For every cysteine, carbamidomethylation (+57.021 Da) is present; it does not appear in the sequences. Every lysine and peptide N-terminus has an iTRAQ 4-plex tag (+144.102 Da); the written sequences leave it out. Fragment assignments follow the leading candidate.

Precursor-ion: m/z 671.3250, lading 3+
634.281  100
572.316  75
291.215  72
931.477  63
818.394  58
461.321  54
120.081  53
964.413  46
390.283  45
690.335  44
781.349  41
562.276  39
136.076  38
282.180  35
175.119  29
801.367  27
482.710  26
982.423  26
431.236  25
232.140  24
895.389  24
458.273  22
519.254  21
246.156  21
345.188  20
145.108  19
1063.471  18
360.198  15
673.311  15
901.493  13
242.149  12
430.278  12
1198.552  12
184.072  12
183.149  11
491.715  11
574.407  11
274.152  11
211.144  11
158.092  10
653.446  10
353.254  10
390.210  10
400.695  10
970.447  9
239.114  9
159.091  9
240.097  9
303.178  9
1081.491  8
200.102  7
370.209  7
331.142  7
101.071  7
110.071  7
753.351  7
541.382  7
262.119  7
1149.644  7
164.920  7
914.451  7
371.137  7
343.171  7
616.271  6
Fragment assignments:
101.071	imm. Q
120.081	imm. F
145.108	intact tag
158.092	y1-NH3
175.119	y1
200.102	int AQ
232.140	b1
242.149	int IQ
262.119	int FN
303.178	b2
331.142	int QMA
343.171	y3-NH3
360.198	y3
370.209	int IQQ
390.210	b3
431.236	y4
519.254	b4
562.276	y5
616.271	b5-H2O
634.281	b5
673.311	y6-NH3
690.335	y6
753.351	a6
781.349	b6
801.367	y7-NH3
818.394	y7
895.389	b7
914.451	y8-NH3
931.477	y8
964.413	b8-H2O
982.423	b8
1063.471	b9-H2O
1081.491	b9
Candidates:
1) SASEDFNSVIQQMAQGR (confident, 99%)
Modifications: only the fixed ones
Molecular formula: C80[13C]3H134N25[15N]O30S
Theoretical neutral mass: 2010.9551 Da
Precursor mass error: -1.0 ppm
Share of listed intensity explained: 57%
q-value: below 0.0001
Species: Mus musculus
Measured neutral mass: 2010.953 Da
Order not shown by the fragments: Q15-G16

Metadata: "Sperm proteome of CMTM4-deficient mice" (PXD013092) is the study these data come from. The analysed material came from Mus musculus. The sample: material: sperm; itraq mix: Cmtm4 knockout and wild type. The protease used was trypsin. Instrument used: Q Exactive.